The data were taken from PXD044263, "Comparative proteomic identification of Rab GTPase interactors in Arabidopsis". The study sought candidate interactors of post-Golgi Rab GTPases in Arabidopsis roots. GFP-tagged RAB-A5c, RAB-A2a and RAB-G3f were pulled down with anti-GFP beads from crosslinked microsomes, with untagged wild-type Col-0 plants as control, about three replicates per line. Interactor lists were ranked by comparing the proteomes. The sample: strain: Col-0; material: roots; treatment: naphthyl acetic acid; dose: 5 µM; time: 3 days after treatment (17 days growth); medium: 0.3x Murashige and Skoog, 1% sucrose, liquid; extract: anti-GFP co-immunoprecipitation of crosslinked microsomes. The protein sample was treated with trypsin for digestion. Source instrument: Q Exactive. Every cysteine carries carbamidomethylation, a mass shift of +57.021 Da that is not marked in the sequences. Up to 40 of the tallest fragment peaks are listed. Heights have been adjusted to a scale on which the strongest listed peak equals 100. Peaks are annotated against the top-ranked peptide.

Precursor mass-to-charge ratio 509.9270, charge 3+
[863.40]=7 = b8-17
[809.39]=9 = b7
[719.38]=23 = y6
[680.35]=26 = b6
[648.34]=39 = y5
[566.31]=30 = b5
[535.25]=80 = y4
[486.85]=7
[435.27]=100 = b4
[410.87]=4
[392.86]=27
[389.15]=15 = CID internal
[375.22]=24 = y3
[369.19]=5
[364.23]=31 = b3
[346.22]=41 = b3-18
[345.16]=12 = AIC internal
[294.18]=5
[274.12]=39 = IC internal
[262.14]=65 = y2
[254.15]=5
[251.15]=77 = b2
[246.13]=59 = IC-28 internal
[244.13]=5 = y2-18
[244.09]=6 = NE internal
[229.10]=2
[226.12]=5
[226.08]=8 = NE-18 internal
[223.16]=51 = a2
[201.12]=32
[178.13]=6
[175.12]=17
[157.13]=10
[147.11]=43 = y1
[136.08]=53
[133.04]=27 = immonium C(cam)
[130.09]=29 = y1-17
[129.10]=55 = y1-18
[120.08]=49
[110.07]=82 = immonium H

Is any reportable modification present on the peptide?
No, none.

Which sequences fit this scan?
  HLLAMNEAICIDK | 0.99

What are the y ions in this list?
y1, y2, y3, y4, y5 and y6.